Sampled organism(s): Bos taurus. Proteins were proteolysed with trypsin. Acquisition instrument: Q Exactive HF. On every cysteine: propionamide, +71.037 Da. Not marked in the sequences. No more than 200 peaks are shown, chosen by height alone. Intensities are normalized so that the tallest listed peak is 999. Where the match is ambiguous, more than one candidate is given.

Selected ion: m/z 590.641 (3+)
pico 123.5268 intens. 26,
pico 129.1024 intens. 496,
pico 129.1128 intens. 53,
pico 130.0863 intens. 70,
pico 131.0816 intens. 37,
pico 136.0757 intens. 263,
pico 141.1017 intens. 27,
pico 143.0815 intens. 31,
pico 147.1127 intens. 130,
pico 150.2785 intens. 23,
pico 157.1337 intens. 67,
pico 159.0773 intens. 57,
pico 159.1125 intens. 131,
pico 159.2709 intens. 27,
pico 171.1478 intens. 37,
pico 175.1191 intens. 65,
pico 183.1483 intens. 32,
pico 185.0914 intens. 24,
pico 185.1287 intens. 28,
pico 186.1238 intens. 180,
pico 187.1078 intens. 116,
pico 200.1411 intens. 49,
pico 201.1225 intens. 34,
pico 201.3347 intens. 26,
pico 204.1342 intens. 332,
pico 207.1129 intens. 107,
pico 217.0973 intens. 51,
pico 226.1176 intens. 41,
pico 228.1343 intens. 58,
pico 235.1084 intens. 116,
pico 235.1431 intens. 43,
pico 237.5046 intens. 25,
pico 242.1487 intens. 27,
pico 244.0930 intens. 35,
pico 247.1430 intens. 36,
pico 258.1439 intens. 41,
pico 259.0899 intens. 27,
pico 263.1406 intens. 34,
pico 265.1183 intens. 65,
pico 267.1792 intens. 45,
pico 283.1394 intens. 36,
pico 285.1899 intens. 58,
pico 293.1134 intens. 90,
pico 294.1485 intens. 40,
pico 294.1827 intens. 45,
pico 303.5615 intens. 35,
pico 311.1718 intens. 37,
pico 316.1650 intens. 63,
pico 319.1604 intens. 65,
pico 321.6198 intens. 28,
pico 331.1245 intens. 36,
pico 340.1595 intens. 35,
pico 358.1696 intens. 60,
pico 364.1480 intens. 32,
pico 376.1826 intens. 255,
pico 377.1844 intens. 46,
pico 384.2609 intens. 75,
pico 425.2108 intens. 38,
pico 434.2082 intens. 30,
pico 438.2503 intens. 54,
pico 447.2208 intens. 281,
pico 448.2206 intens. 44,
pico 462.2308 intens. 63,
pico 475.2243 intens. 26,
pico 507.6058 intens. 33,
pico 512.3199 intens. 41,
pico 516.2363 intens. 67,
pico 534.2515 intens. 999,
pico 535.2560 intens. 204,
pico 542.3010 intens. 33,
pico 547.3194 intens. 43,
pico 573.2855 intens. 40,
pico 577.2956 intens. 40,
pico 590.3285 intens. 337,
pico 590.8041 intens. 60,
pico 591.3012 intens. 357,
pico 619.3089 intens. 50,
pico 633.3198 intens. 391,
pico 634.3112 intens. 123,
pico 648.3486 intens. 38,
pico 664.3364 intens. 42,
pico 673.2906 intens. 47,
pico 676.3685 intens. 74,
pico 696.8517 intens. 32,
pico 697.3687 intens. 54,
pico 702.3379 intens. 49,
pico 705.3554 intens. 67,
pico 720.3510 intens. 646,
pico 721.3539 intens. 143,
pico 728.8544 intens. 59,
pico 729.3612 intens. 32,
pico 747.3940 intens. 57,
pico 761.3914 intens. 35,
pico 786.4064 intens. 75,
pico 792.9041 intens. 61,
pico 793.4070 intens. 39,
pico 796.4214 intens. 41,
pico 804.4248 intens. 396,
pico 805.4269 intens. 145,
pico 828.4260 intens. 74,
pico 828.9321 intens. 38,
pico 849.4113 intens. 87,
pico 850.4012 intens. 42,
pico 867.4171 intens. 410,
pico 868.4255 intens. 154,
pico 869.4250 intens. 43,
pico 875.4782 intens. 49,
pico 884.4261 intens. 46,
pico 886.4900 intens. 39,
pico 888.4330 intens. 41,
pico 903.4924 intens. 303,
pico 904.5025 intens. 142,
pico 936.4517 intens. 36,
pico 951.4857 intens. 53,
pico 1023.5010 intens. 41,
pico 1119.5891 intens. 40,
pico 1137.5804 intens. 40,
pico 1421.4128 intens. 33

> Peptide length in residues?
Length: 18 residues.

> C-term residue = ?
It is lysine (K).

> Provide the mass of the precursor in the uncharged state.
The value is 1768.901 Da, the product of (m/z − 1.00728) and 3.

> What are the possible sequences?
GKVVYEAGVFSVSAGDGK - 99%

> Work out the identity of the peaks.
[(129.1024, "y(1)-H2O"), (130.0863, "y(1)-NH3"), (131.0816, "internal-SA-CO"), (136.0757, "immonium Y"), (147.1127, "y(1)"), (159.0773, "internal-SA"), (186.1238, "b(2)"), (187.1078, "y(2)-NH3"), (204.1342, "y(2)"), (207.1129, "internal-FS-CO"), (217.0973, "internal-FS-H2O"), (228.1343, "internal-AGV"), (235.1084, "internal-FS"), (235.1431, "internal-VY-CO"), (244.0930, "internal-AGD"), (247.1430, "internal-VF"), (258.1439, "internal-VSA"), (263.1406, "internal-VY"), (265.1183, "internal-YE-CO"), (267.1792, "b(3)-H2O"), (285.1899, "b(3)"), (293.1134, "internal-YE"), (319.1604, "y(3)"), (331.1245, "internal-SAGD"), (358.1696, "y(4)-H2O"), (364.1480, "internal-YEA"), (376.1826, "y(4)"), (377.1844, "y(4) 13C"), (384.2609, "b(4)"), (425.2108, "y(9)-H2O^2+"), (434.2082, "y(9)^2+"), (447.2208, "y(5)"), (448.2206, "y(5) 13C"), (516.2363, "y(6)-H2O"), (534.2515, "y(6)"), (535.2560, "y(6) 13C"), (547.3194, "b(5)"), (633.3198, "y(7)"), (676.3685, "b(6)"), (702.3379, "y(8)-H2O"), (720.3510, "y(8)"), (721.3539, "y(8) 13C"), (747.3940, "b(7)"), (786.4064, "b(8)-H2O"), (792.9041, "y(16)^2+"), (793.4070, "y(16)^2+ 13C"), (804.4248, "b(8)"), (805.4269, "b(8) 13C"), (849.4113, "y(9)-H2O"), (850.4012, "y(9)-NH3"), (867.4171, "y(9)"), (868.4255, "y(9) 13C"), (869.4250, "y(9) 13C2"), (903.4924, "b(9)"), (904.5025, "b(9) 13C"), (1023.5010, "y(11)"), (1119.5891, "b(11)-H2O"), (1137.5804, "b(11)")]

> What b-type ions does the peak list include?
b2, b3, b4, b5, b6, b7, b8, b9 and b11.

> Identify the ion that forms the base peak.
It is y(6) at m/z 534.2515: the last 6 residues (SAGDGK), charge 1+.